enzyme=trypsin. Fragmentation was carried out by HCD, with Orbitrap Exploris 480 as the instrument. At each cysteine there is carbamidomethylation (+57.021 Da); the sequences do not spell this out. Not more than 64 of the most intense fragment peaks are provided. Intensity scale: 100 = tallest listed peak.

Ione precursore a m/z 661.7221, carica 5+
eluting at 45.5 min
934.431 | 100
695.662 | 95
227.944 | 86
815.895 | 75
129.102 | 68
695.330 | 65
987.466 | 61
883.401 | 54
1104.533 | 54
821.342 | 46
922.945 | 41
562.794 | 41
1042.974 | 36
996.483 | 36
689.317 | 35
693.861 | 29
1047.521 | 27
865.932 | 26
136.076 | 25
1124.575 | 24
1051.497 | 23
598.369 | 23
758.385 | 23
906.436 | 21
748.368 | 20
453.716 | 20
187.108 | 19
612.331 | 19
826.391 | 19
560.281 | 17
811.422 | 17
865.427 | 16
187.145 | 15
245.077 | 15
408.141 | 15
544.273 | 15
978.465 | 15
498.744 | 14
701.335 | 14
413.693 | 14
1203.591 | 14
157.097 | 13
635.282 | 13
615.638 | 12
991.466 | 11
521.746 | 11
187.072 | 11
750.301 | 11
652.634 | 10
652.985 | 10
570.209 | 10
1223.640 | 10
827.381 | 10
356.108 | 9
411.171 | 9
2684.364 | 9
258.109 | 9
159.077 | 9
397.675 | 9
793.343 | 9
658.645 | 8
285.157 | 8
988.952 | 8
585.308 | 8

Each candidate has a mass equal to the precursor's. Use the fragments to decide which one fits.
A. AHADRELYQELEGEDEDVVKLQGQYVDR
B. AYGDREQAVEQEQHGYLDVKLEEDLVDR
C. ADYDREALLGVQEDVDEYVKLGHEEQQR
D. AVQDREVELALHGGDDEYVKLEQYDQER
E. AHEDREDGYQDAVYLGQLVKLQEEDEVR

Choice C, ADYDREALLGVQEDVDEYVKLGHEEQQR. Count of matched b and y ions: 1 for A, 0 for B, 31 for C, 0 for D and 0 for E.

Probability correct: 99%
Matched peaks:
  934.431 b8
  815.895 y13 2+
  129.102 int. GV-CO
  987.466 y16 2+
  883.401 y7
  1104.533 b10
  821.342 b7
  922.945 y15 2+
  562.794 y9 2+
  1042.974 y17-NH3 2+
  996.483 y8
  689.317 y5
  693.861 y11 2+
  1047.521 b9
  865.932 y14 2+ M+1
  136.076 Y immonium
  1124.575 y9
  1051.497 y17 2+
  758.385 y12 2+
  906.436 a8
  612.331 y10 2+
  826.391 y6
  560.281 y4
  865.427 y14 2+
  245.077 int. ED
  408.141 int. DEY
  544.273 y13 3+
  978.465 y8-H2O
  498.744 y8 2+
  701.335 y17 3+
  413.693 y6 2+
  1203.591 b11
  157.097 int. GV
  615.638 y15 3+
  187.072 b2
  750.301 b6
  1223.640 y10
  411.171 b7 2+
  2684.364 y23
  258.109 int. QE
  159.077 a2
  793.343 a7
  658.645 y16 3+
  285.157 int. GVQ